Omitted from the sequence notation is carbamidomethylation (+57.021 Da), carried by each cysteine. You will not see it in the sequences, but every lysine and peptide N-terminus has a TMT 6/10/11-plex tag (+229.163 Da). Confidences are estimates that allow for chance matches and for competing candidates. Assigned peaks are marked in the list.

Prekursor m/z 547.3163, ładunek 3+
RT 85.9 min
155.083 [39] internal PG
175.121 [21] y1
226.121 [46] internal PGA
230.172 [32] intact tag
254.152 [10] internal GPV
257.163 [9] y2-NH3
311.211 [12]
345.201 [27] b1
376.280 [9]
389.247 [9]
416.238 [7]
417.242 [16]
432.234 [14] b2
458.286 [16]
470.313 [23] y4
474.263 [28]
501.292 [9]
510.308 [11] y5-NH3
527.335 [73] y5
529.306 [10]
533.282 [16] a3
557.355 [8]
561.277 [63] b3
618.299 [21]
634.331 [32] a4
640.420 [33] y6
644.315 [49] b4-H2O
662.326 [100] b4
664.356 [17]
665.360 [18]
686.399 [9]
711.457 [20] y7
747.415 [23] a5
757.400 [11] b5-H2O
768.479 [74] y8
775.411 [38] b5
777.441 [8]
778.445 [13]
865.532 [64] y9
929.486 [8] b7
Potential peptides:
1. DSETLPGAIGPVVR | 99%
PTMs: only the fixed ones
Formula: C69[13C]4H123N18[15N]O23
Calculated monoisotopic mass: 1638.9144 Da
Precursor mass error: +7.7 ppm
Matched intensity: 80%
Backbone bonds with an ion: 11 of 13
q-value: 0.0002
Protein's organism: Desulfitobacterium hafniense
Order not fixed by the main ion series: P11-V13

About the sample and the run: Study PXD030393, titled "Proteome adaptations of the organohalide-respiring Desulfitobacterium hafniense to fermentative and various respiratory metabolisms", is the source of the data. This one is from Desulfitobacterium hafniense DCB-2. Recorded for this sample: strain: DCB-2; material: cells; extract: OFF-Gel peptide fraction; fraction: 01. The proteins had been digested by trypsin. Instrument and fragmentation method: Orbitrap Fusion Lumos, HCD.